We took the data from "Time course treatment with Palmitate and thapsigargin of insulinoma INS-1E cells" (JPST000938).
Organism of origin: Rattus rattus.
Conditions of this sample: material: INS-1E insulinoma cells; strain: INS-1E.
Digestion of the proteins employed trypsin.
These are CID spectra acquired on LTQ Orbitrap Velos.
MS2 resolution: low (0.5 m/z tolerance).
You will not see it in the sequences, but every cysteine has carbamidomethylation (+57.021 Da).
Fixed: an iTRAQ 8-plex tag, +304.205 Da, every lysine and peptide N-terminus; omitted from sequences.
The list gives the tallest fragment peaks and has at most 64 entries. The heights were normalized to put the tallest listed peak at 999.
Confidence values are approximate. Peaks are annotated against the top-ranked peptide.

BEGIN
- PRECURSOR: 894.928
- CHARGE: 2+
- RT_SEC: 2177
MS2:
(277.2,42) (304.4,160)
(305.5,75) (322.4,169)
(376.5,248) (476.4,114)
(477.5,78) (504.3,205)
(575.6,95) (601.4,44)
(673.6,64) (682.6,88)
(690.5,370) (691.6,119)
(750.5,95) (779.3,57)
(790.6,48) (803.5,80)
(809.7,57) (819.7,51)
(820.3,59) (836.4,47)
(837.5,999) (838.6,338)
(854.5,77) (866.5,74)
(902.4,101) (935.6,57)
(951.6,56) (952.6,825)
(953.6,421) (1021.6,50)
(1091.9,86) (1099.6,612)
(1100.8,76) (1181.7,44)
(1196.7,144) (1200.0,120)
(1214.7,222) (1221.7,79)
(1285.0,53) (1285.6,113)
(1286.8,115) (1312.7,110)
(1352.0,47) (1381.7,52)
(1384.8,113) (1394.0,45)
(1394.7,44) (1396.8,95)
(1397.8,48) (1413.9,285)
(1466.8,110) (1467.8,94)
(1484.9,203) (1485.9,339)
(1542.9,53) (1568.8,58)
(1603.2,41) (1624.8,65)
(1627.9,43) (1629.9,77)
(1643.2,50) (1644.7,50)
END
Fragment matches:
750.5,y6
837.5,y7
952.6,y8
1099.6,y9
1214.7,y10
1285.6,y11
1413.9,y12
376.5,b1
504.3,b2
575.6,b3
690.5,b4
1312.7,b9
1196.7,y10-H2O
1396.8,y12-NH3
673.6,b4-NH3
1021.6,b7-H2O
1181.7,b8-H2O
1381.7,b10-H2O
476.4,a2
809.7,a5
691.6,b4 isotope
838.6,y7 isotope
953.6,y8 isotope
1100.8,y9 isotope
1286.8,y11 isotope
1397.8,y12-NH3 isotope
First choice: AQADFDSCISSQR (almost certain, 99%)
Mods: only the fixed ones
Monoisotopic mass: 1787.8415 Da
Bond coverage: 8 of 12
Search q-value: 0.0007
Precursor neutral mass: 1787.841 Da
Order taken from the database: C8-I9, S10-R13